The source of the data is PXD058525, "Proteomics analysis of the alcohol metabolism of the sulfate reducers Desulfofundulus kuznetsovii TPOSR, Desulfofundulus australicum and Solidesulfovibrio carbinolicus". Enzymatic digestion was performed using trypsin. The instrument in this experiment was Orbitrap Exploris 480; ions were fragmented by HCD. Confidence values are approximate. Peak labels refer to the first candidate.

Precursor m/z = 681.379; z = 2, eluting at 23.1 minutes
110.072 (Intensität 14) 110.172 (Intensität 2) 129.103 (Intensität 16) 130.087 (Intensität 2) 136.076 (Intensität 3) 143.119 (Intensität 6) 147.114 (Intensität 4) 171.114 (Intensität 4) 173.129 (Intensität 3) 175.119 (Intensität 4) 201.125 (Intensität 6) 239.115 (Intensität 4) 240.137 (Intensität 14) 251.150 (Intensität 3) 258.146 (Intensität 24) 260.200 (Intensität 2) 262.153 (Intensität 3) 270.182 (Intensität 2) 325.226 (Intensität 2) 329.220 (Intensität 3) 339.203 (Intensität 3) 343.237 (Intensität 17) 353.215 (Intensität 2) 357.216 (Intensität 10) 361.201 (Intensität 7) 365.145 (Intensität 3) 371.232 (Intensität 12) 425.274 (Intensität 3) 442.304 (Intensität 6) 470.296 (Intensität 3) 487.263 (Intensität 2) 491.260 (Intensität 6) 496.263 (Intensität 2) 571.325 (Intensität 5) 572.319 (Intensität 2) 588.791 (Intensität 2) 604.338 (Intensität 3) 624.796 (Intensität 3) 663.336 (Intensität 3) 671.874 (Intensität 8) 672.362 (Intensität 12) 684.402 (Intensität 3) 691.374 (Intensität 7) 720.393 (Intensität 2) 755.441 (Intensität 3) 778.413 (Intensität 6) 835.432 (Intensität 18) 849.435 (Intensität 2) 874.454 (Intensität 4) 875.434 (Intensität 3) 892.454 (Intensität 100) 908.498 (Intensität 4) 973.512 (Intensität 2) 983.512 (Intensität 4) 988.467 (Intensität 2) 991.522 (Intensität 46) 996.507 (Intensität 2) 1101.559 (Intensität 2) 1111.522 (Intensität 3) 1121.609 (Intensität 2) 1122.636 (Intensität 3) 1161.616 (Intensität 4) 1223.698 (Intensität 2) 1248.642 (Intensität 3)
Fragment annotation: y1 at 175.119; y2 at 262.153; y4 at 491.260; y5 at 604.338; y6 at 691.374; y7 at 778.413; y8 at 835.432; y9 at 892.454; y10 at 991.522; y10(2+) at 496.263; y12 at 1161.616; y13 at 1248.642; b2 at 201.125; b3 at 258.146; b4 at 371.232; b5 at 470.296; y9-H2O at 874.454; y9-NH3 at 875.434; y10-H2O at 973.512; y10-H2O(2+) at 487.263; y12-H2O(2+) at 572.319; b3-H2O at 240.137; b4-H2O at 353.215; a2 at 173.129; a4 at 343.237; a5 at 442.304; precursor-H2O(2+) at 672.362; internal GL-CO at 143.119; internal GL at 171.114; internal GLV at 270.182; internal SGLV at 357.216
Peptide candidates:
* LSGLVGGSSLTQSR | 99%
Modifications: none | Calculated monoisotopic mass: 1360.7310 Da | Share of listed intensity explained: 73% | Cleavages seen: 12 of 13 | From protein: DNA helicase UvrD (C3Y92_02920, A0A4P6HH00)